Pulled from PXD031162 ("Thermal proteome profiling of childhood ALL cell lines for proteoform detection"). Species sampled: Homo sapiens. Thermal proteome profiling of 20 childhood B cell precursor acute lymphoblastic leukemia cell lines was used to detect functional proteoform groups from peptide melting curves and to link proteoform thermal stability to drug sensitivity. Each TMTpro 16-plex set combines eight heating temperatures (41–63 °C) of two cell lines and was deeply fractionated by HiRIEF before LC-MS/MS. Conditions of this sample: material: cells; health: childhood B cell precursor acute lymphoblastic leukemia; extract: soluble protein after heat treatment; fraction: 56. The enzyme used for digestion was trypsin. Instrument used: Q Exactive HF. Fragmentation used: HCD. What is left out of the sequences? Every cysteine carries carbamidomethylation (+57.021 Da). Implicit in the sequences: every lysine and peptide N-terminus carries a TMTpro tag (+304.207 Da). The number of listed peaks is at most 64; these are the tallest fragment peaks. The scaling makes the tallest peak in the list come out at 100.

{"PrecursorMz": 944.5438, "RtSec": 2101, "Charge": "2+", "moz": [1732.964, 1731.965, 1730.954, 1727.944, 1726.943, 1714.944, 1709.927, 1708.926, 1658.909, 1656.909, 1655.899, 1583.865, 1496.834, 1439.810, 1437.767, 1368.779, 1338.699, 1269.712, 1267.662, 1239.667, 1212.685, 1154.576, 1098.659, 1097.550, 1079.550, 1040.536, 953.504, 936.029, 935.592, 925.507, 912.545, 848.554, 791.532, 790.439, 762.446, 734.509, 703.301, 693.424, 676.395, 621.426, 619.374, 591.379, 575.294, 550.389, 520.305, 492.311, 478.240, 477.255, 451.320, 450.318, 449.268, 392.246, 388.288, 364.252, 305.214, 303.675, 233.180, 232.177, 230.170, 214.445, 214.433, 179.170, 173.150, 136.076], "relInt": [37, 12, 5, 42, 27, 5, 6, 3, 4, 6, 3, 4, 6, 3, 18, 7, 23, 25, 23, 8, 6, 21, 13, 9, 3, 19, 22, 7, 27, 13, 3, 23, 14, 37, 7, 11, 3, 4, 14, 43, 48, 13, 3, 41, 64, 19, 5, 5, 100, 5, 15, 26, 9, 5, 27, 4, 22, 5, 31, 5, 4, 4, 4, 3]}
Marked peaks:
- y1, 451.320
- y2, 550.389
- y3, 621.426
- y4, 734.509
- y5, 791.532
- y6, 848.554
- y7, 935.592
- y8, 1098.659
- y9, 1212.685
- y10, 1269.712
- y11, 1368.779
- y12, 1439.810
- y13, 1496.834
- b1, 392.246
- b2, 449.268
- b3, 520.305
- b4, 619.374
- b5, 676.395
- b6, 790.439
- b7, 953.504
- b8, 1040.536
- b9, 1097.550
- b10, 1154.576
- b11, 1267.662
- b12, 1338.699
- b13, 1437.767
- b9-H2O, 1079.550
- a1, 364.252
- a3, 492.311
- a4, 591.379
- a6, 762.446
- a7, 925.507
- a11, 1239.667
- p-NH3++, 936.029
- imm. Y, 136.076
- whole tag, 305.214
Interpretation: SGAVGNYSGGLAVK
Confidence in the match: firm, 99%
Mods: only the fixed ones
Calculated mass: 1887.0711 Da
Precursor error: +1.0 ppm
Share of listed intensity explained: 74%
Bonds covered: 13 of 13